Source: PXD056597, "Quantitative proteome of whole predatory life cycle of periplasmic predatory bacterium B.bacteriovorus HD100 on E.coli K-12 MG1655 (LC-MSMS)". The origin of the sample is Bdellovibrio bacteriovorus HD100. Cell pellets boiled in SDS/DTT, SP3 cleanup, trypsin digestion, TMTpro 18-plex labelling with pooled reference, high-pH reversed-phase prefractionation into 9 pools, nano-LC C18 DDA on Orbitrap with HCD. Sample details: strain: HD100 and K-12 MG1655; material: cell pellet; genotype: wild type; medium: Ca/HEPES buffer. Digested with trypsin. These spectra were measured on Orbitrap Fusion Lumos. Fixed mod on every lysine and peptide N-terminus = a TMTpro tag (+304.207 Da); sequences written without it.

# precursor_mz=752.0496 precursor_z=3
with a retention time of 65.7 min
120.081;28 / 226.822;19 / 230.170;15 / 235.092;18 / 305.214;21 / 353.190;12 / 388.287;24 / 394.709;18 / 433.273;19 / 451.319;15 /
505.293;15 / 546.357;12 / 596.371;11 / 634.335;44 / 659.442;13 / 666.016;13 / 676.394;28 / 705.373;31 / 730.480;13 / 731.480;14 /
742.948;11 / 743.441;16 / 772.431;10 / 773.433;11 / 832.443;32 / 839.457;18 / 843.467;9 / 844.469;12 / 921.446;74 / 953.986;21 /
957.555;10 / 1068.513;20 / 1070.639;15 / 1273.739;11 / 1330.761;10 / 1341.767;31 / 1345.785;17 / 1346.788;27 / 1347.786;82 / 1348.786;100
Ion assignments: y2 (235.092), b2 (505.293), b3 (634.335), b4 (705.373), b6 (921.446), b7 (1068.513), b9^2+ (832.443), b11^2+ (953.986), internal KQD (676.394), internal FYK (743.441), internal YKQD (839.457), imm. F (120.081), cleaved tag (305.214)
Ranked matches: {"AEEATDFYKQDLSE": "99%"}
PTMs: only the fixed ones
Chemical formula: C87[13C]14H154N18[15N]4O35
Error: -1.3 ppm
Protein's organism: Bdellovibrio bacteriovorus
Neutral mass: 2253.127 Da
Residues the ladder does not order: A1-E2, T5-D6, Y8-K9, Q10-D11, S13-E14
Apparently also in the isolation window: QLLAPVNSISR (2+), giving b2 (546.357), b3 (659.442), b4 (730.480), y7 (772.431), y8 (843.467)